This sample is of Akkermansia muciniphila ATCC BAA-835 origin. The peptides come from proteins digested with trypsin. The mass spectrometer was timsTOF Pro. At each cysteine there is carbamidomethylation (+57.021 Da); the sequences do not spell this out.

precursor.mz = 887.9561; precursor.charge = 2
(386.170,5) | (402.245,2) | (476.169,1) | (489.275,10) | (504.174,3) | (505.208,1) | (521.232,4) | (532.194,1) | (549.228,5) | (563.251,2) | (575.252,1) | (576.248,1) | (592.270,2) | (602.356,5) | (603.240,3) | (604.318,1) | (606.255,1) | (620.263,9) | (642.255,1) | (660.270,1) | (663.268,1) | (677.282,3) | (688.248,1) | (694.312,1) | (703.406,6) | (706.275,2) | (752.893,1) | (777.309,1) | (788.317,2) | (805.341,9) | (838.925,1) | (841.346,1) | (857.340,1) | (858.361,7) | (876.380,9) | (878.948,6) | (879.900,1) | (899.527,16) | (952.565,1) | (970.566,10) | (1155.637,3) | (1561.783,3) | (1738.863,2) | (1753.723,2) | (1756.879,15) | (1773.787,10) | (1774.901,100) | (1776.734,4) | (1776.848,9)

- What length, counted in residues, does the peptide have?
  17 amino acid residues.

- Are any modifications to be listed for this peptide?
  Modifications to report: none.

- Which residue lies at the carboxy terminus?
  That is arginine (R).

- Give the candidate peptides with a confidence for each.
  {"VNGDYAGQAPVTLSLNR": "secure"}

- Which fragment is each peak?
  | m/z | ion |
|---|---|
| 402.245 | y3 |
| 489.275 | y4 |
| 602.356 | y5 |
| 703.406 | y6 |
| 899.527 | y8 |
| 970.566 | y9 |
| 1155.637 | y11 |
| 752.893 | y14++ |
| 1561.783 | y15 |
| 386.170 | b4 |
| 549.228 | b5 |
| 620.263 | b6 |
| 677.282 | b7 |
| 805.341 | b8 |
| 876.380 | b9 |
| 952.565 | y9-H2O |
| 532.194 | b5-NH3 |
| 603.240 | b6-NH3 |
| 660.270 | b7-NH3 |
| 788.317 | b8-NH3 |
| 858.361 | b9-H2O |
| 521.232 | a5 |
| 592.270 | a6 |
| 878.948 | precursor-H2O++ |
| 1774.901 | precursor |

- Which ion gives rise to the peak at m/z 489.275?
  m/z: 489.275 | Ion: y4 | Description: the last 4 residues (SLNR), charge 1+